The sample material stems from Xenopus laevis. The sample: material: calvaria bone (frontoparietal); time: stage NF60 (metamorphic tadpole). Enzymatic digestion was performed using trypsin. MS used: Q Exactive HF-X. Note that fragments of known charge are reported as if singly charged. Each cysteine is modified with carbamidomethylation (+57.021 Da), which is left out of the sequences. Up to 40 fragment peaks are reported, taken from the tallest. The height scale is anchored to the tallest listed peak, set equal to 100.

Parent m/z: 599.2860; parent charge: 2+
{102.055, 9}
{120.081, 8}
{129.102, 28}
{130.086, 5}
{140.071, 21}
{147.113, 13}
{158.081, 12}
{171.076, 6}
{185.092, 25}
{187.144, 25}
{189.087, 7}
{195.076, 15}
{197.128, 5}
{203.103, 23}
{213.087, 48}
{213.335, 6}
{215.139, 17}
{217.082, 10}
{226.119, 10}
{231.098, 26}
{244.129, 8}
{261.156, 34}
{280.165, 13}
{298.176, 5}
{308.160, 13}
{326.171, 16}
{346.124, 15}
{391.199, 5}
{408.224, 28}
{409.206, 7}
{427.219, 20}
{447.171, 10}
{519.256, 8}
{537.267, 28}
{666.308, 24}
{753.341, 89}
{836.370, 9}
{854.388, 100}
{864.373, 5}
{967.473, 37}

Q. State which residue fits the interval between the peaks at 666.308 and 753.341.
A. Measured gap 87.033 versus residue mass 87.032: a match to serine (S).

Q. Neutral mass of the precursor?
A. 1196.557 Da. Working: subtract the proton mass 1.00728 from the m/z, then multiply by 2.

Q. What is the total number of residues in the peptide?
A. Residues: 10.

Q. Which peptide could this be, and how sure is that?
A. ETLTSEEFNK (prob. 99%)

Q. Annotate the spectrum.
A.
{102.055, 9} [a1]
{120.081, 8} [immonium F]
{129.102, 28} [y1-18]
{130.086, 5} [y1-17]
{140.071, 21} [unknown]
{147.113, 13} [y1]
{158.081, 12} [unknown]
{171.076, 6} [int. TS-18]
{185.092, 25} [unknown]
{187.144, 25} [int. TL-28]
{189.087, 7} [int. TS]
{195.076, 15} [unknown]
{197.128, 5} [int. TL-18]
{203.103, 23} [a2]
{213.087, 48} [b2-18]
{213.335, 6} [unknown]
{215.139, 17} [int. TL]
{217.082, 10} [int. SE]
{226.119, 10} [unknown]
{231.098, 26} [b2]
{244.129, 8} [y2-17]
{261.156, 34} [y2]
{280.165, 13} [unknown]
{298.176, 5} [unknown]
{308.160, 13} [unknown]
{326.171, 16} [b3-18]
{346.124, 15} [int. SEE]
{391.199, 5} [y3-17]
{408.224, 28} [y3]
{409.206, 7} [unknown]
{427.219, 20} [b4-18]
{447.171, 10} [int. TSEE]
{519.256, 8} [y4-18]
{537.267, 28} [y4]
{666.308, 24} [y5]
{753.341, 89} [y6]
{836.370, 9} [unknown]
{854.388, 100} [y7]
{864.373, 5} [unknown]
{967.473, 37} [y8]

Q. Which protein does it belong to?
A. protein S100-A13 (LOC108699645, A0A1L8FD87), residues 30 to 39 (shared; other genes: 1).